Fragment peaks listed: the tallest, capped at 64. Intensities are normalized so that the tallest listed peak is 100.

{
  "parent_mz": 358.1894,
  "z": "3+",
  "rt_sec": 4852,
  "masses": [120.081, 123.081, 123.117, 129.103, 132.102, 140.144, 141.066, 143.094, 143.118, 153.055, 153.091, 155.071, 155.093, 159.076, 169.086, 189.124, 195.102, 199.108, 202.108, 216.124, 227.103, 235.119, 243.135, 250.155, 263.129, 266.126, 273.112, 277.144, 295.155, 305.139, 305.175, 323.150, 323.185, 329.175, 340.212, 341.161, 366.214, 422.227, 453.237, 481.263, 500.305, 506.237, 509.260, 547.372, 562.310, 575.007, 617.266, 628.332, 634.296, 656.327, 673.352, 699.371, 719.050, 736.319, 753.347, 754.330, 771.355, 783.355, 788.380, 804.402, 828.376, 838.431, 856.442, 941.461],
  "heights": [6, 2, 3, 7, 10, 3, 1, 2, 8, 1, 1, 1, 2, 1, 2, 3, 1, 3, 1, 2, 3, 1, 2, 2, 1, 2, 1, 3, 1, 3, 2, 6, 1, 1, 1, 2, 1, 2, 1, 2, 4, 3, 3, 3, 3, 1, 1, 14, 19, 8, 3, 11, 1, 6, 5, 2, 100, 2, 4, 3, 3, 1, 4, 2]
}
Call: HQRSFDIGI [99%]
Molecular formula: C47H73N15O14
Calculated monoisotopic mass: 1071.5461 Da
Mass error: +0.2 ppm
Protein: HUWE1-associated protein modifying stress responses 1 (HAPSTR1, Q14CZ0)
Residues whose order the peaks leave open: H1-Q2
Assigned peaks:
132.102 → y1
189.124 → y2
266.126 → b2
422.227 → b3
509.260 → b4
656.327 → b5
771.355 → b6
941.461 → b8
753.347 → b6-18
754.330 → b6-17
481.263 → a4
628.332 → a5
506.237 → internal-RSFD
120.081 → imm F

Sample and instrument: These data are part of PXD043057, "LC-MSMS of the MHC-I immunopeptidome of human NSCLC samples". The sample originates from Homo sapiens. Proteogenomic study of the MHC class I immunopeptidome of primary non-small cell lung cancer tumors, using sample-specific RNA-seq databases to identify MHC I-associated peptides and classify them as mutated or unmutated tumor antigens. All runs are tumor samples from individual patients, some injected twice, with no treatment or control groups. The samples were not digested with a protease. Spectra were acquired on orbitrap.